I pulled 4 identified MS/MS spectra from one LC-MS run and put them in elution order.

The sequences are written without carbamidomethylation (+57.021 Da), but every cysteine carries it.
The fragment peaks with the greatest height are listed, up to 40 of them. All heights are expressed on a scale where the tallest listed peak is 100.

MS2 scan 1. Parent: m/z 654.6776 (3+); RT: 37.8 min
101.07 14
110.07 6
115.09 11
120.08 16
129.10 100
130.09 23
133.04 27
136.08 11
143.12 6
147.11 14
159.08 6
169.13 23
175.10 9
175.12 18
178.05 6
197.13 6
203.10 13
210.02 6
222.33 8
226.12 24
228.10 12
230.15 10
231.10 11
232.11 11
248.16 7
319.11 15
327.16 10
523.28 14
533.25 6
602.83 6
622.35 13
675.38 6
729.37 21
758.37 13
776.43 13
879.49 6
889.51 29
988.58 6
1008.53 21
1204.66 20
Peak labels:
ion	m/z
y1	147.11
y2	248.16
y5	523.28
y6	622.35
y8	879.49
y9	1008.53
y11	1204.66
y11^2	602.83
b2	203.10
b5	533.25
b7	758.37
y1-H2O	129.10
y1-NH3	130.09
y2-H2O	230.15
a2	175.10
imm. Q	101.07
imm. F	120.08
Peptide candidates:
* TTKDSPQPVEEKVGAFTK	very strong, 99%
Bonds covered: 9 of 17
From protein: Ubiquinol-cytochrome c reductase complex assembly factor 1 (UQCC1, Q9NVA1)
Stretches of unproven order: K3-S5, P6-Q7, P8-V9, E11-K12, G14-F16

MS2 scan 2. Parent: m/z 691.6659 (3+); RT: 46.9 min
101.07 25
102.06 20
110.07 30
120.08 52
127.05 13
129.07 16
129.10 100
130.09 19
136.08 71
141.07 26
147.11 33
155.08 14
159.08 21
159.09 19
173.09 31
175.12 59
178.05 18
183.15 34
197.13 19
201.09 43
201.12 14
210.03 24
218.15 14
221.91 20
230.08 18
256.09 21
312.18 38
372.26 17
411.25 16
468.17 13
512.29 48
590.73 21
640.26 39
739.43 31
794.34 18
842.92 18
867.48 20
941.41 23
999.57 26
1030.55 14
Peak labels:
ion	m/z
y1	175.12
y2	312.18
y3	411.25
y4	512.29
y6	739.43
y7	867.48
y8	1030.55
y15^2	842.92
b2	159.08
b2-H2O	141.07
b3-H2O	256.09
b5-NH3	468.17
int(GGD)	230.08
imm. Q	101.07
imm. H	110.07
imm. Y	136.08
Peptide candidates:
* GTDNPLSGGDQYQNITVHR via the M+1 peak	strong, 90%
Bonds covered: 9 of 18
From protein: X-ray repair cross-complementing protein 5 (XRCC5, P13010)
Stretches of unproven order: G1-T2, D3-N4, P5-Q11, N14-I15

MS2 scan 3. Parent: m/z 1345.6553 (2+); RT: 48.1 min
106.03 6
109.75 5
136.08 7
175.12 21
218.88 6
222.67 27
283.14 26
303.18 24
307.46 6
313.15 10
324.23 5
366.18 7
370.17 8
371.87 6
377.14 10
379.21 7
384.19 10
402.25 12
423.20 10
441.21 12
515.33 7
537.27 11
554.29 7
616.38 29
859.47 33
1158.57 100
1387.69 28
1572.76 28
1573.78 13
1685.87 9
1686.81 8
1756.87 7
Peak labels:
ion	m/z
y1	175.12
y2	303.18
y3	402.25
y4	515.33
y5	616.38
y7	859.47
y10	1158.57
y12	1387.69
y14	1572.76
y15	1685.87
y16	1756.87
b4-H2O	377.14
int(PAN)	283.14
int(QPS)	313.15
int(PANS)	370.17
int(PANSA)	441.21
int(PANSAL)	554.29
imm. Y	136.08
Peptide candidates:
* YSGSVAPANSALGQTQPSDQDTLVQR	strong, 90%
Bonds covered: 11 of 25
From protein: PDZ and LIM domain protein 5 (PDLIM5, Q96HC4)
Stretches of unproven order: Y1-S10, G13-Q14, T15-Q16, P17-D19, Q20-D21

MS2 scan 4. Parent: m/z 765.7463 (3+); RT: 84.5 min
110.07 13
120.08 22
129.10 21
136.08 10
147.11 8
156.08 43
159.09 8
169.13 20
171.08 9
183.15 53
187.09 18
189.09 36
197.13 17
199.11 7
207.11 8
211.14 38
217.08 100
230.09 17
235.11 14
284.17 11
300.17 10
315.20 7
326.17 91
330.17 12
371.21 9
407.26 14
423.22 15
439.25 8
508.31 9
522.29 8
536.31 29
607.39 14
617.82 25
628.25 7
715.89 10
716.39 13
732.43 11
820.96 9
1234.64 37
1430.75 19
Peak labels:
ion	m/z
y1	156.08
y2	284.17
y5	607.39
y11	1234.64
y11^2	617.82
y13	1430.75
y13^2	715.89
y15^2	820.96
b2	217.08
b3	330.17
b5-H2O	522.29
a2	189.09
int(PV-CO)	169.13
int(LP-CO)	183.15
int(PV)	197.13
int(PT)	199.11
int(LP)	211.14
int(PLD)	326.17
int(PLPV)	407.26
int(PLDP)	423.22
int(LPLD)	439.25
int(PLDPL)	536.31
int(PTEEGN)	628.25
imm. H	110.07
y13^2 13C	716.39
Peptide candidates:
* SELPLDPLPVPTEEGNPLLKH	strong, 90%
Bonds covered: 8 of 20
From protein: Neutral amino acid transporter B(0) (SLC1A5, Q15758)
Stretches of unproven order: S1-E2, P4-D6, P7-L8, P9-V10, P11-N16, P17-L19

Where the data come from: Taxon: Homo sapiens. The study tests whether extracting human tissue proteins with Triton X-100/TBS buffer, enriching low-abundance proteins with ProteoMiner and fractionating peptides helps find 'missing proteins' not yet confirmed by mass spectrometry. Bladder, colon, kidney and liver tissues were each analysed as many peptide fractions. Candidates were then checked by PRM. Sample conditions: material: colon tissue; method: LC-MS/MS, Q Exactive HF. Note that fragmentation was by HCD.